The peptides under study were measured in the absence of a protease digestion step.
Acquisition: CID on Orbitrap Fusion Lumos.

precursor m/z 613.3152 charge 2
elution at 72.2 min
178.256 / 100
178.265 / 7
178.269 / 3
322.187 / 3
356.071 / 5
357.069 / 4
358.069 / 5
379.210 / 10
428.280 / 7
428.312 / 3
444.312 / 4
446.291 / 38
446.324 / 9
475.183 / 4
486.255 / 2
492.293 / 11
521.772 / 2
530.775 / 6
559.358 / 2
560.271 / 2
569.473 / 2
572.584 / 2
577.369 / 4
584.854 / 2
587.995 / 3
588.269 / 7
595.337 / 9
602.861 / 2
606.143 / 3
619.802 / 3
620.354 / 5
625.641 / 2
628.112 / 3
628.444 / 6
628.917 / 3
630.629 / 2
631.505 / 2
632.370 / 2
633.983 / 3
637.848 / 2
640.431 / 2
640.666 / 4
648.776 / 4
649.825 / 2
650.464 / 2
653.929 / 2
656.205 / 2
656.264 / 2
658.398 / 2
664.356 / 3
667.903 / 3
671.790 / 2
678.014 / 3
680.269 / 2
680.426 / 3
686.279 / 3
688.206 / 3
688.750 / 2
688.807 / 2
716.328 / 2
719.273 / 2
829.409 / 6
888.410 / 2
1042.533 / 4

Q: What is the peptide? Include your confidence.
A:
  ETFDLQLGRF (secure, 99%)

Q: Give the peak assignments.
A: {"492.293": "y4", "379.210": "y3", "588.269": "b5-H2O", "530.775": "b9^2+", "829.409": "b7-H2O", "620.354": "y5", "1042.533": "b9-H2O", "475.183": "b4-H2O", "322.187": "y2", "521.772": "b9-H2O^2+", "716.328": "b6-H2O"}

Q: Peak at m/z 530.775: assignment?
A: m/z 530.775 is assigned as b9^2+, that is, the first 9 residues (ETFDLQLGR), charge 2+.

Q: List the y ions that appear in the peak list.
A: y2, y3, y4 and y5.